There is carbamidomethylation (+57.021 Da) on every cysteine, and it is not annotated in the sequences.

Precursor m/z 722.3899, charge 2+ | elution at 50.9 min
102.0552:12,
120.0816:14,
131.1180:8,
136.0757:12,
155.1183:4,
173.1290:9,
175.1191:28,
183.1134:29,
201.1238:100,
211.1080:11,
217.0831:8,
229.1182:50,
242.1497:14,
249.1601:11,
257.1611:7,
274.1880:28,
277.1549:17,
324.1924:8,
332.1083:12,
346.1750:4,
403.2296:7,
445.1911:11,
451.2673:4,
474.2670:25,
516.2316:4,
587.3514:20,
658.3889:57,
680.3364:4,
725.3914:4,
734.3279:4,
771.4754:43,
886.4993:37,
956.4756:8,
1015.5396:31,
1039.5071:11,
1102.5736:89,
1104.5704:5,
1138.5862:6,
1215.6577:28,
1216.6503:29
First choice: EVLSEDIAIAEVR
P(correct): 0.99
Mass error: +2.5 ppm
Share of listed intensity explained: 75%
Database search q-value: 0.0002
Protein match: DNA-directed RNA polymerase subunit beta' (rpoC, S5ZS96)
Protein positions: 990-1002
Precursor neutral mass: 1442.765 Da
Order not fixed by the main ion series: E1-V2
Interpreted peaks:
102.0552:12 (a1),
120.0816:14 (?),
131.1180:8 (?),
136.0757:12 (?),
155.1183:4 (?),
173.1290:9 (?),
175.1191:28 (y1),
183.1134:29 (?),
201.1238:100 (a2),
211.1080:11 (b2-H2O),
217.0831:8 (internal SE),
229.1182:50 (b2),
242.1497:14 (?),
249.1601:11 (?),
257.1611:7 (y2-NH3),
274.1880:28 (y2),
277.1549:17 (?),
324.1924:8 (b3-H2O),
332.1083:12 (internal SED),
346.1750:4 (?),
403.2296:7 (y3),
445.1911:11 (internal LSED),
451.2673:4 (?),
474.2670:25 (y4),
516.2316:4 (?),
587.3514:20 (y5),
658.3889:57 (y6),
680.3364:4 (?),
725.3914:4 (?),
734.3279:4 (?),
771.4754:43 (y7),
886.4993:37 (y8),
956.4756:8 (?),
1015.5396:31 (y9),
1039.5071:11 (?),
1102.5736:89 (y10),
1104.5704:5 (?),
1138.5862:6 (?),
1215.6577:28 (y11),
1216.6503:29 (?)

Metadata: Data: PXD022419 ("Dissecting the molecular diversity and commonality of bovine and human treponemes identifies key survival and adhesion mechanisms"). Recorded for this sample: organism: Treponema pedis; material: cell pellet. The protease used was trypsin. The peptides were measured on Q Exactive.